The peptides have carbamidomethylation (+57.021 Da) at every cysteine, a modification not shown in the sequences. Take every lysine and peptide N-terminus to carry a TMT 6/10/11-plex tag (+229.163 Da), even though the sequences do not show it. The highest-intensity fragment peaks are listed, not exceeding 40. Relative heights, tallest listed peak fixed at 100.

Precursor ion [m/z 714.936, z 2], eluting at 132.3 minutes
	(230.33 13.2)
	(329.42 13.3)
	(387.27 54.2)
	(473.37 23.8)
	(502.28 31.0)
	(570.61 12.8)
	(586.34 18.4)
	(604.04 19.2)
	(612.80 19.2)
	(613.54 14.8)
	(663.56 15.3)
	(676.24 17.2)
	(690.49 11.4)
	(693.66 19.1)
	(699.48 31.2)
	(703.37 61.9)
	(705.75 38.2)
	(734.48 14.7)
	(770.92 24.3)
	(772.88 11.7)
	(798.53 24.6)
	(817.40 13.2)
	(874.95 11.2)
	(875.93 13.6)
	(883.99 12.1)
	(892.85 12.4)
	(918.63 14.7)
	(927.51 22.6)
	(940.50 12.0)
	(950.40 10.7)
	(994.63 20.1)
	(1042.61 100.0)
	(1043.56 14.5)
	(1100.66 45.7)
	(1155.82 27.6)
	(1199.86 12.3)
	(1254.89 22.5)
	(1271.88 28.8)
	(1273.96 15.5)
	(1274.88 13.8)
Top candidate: VGSLLVEDLVR, 99%
Chemical formula: C61[13C]4H114N15[15N]O19
Backbone bonds with an ion: 9 of 10
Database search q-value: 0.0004
Species: Paratrimastix pyriformis
Order not fixed by the main ion series: G2-S3
Fragment annotation: [(1042.61, "b8"), (387.27, "y3"), (1100.66, "y10"), (705.75, "prec-H2O²⁺"), (699.48, "b5"), (502.28, "y4"), (1155.82, "b9"), (798.53, "b6"), (473.37, "b3"), (927.51, "b7"), (1254.89, "b10"), (586.34, "b4")]

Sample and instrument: Taxon: Paratrimastix pyriformis. Conditions of this sample: material: cells; tmt channels: differential centrifugation subcellular fractions (LOPIT). The proteins had been digested by trypsin. Which instrument and fragmentation? Orbitrap Fusion and CID. The fragment scans are low resolution (about ±0.5 m/z).